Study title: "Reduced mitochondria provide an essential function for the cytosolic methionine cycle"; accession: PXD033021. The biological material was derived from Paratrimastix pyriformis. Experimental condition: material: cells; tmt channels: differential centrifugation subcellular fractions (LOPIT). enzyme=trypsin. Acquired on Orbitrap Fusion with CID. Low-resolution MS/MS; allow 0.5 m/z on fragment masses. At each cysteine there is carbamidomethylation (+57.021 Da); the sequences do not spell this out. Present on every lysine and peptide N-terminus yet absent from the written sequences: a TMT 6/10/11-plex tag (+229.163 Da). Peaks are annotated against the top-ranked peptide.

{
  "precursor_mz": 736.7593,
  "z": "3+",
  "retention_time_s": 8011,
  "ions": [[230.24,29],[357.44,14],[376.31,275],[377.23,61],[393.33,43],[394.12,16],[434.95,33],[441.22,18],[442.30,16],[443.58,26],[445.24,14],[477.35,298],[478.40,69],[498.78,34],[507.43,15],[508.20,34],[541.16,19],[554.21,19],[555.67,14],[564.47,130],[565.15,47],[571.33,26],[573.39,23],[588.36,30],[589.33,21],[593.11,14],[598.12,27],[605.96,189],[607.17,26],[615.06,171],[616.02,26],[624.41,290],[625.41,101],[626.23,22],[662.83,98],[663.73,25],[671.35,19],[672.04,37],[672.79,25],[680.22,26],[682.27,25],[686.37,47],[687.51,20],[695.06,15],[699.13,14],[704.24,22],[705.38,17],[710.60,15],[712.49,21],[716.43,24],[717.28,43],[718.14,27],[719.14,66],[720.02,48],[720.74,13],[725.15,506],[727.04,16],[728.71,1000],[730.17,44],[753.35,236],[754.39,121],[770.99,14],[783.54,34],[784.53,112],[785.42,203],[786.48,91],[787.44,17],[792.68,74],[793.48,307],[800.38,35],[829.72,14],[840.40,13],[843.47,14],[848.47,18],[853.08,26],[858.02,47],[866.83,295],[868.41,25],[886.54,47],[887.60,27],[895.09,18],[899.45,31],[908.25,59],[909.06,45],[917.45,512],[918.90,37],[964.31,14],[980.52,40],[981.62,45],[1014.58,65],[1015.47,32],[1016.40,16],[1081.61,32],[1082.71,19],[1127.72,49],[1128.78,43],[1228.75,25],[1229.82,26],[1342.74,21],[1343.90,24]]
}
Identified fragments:
376.31  y(1) +K
477.35  y(2) +T
624.41  y(3) +F
980.52  y(6) +NLE
1081.61  y(7) +T
712.49  y(10)(2+) +TQL
573.39  b(3) +SQQ
686.37  b(4) +L
785.42  b(5) +V
886.54  b(6) +T
1014.58  b(7) +Q
1127.72  b(8) +L
564.47  b(8)(2+)
1228.75  b(9) +T
615.06  b(9)(2+)
1342.74  b(10) +N
672.04  b(10)(2+)
728.71  b(11)(2+) +L
866.83  b(13)(2+) +EF
917.45  b(14)(2+) +T
605.96  b(9)-H2O(2+)
662.83  b(10)-H2O(2+)
478.40  y(2) iso1
625.41  y(3) iso1
687.51  b(4) iso1
786.48  b(5) iso1
887.60  b(6) iso1
1015.47  b(7) iso1
1082.71  y(7) iso1
1128.78  b(8) iso1
First choice: SQQLVTQLTNLEFTK (secure, 99%)
Formula: C93[13C]8H168N22[15N]2O30; Monoisotopic mass: 2207.2567 Da; Matched intensity: 58%; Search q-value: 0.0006; Source protein: Uncharacterized protein (PAPYR_5296, A0ABQ8UHS0); Species: Paratrimastix pyriformis; Stretches of unproven order: S1-Q3